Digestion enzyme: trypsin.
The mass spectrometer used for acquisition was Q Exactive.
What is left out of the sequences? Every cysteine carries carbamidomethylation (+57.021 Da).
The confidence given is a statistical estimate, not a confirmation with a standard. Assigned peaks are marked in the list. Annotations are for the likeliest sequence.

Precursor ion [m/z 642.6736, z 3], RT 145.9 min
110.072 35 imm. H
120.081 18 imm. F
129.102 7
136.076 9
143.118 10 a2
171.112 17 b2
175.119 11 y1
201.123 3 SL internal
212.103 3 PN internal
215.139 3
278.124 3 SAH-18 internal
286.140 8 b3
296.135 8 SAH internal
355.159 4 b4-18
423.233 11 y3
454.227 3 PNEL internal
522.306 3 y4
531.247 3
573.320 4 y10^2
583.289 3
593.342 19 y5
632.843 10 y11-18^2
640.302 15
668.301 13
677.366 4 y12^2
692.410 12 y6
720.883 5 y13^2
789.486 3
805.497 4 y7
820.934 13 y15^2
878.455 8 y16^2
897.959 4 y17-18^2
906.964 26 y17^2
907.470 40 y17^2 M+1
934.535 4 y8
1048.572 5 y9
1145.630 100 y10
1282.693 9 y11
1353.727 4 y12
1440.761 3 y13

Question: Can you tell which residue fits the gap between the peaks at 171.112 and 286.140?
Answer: Gap: 115.028 | Match: aspartate (D) | Residue mass: 115.027

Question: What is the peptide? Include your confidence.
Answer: IGDSLSAHPNELVAVFTR [99%]